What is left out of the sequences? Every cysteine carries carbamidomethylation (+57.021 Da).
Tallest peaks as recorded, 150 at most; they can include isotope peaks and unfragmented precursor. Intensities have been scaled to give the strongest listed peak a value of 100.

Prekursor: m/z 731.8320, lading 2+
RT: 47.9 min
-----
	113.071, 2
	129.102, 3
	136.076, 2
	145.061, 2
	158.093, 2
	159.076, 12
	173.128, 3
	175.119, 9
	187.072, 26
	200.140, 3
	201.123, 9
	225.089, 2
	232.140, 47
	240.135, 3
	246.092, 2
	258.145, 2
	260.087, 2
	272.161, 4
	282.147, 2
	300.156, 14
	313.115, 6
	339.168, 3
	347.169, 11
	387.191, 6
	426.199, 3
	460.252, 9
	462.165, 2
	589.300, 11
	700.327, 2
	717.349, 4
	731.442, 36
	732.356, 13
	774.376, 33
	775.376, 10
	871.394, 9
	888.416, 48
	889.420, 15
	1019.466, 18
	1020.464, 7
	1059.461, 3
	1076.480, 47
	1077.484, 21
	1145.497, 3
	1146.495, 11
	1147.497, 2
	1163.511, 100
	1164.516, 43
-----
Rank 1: DAISGMNGQELDGR (0.99)
Modified residues: none
Molecular formula: C57H95N19O24S
Error: -1.6 ppm
Matched intensity: 88%
Bonds covered: 12 of 13
Stretches of unproven order: D1-A2
Peak identities:
SG internal: 145.061
y1-NH3: 158.093
a2: 159.076
IS-CO internal: 173.128
y1: 175.119
b2: 187.072
IS internal: 201.123
y2: 232.140
ISG-H2O internal: 240.135
MN internal: 246.092
ISG internal: 258.145
a3: 272.161
b3-H2O: 282.147
b3: 300.156
y3: 347.169
b4: 387.191
b5-H2O: 426.199
y4: 460.252
y5: 589.300
y6-NH3: 700.327
y6: 717.349
y7: 774.376
y7 iso1: 775.376
y8-NH3: 871.394
y8: 888.416
y8 iso1: 889.420
y9: 1019.466
y9 iso1: 1020.464
y10-NH3: 1059.461
y10: 1076.480
y10 iso1: 1077.484
y11-H2O: 1145.497
y11-NH3: 1146.495
y11-NH3 iso1: 1147.497
y11: 1163.511
y11 iso1: 1164.516

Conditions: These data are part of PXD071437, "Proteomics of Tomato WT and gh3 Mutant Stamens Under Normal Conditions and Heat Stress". This one is from Solanum lycopersicum. Recorded for this sample: strain: Micro-Tom; material: stamens from 10 mm floral buds. Protein cleavage by trypsin. Run on Q Exactive.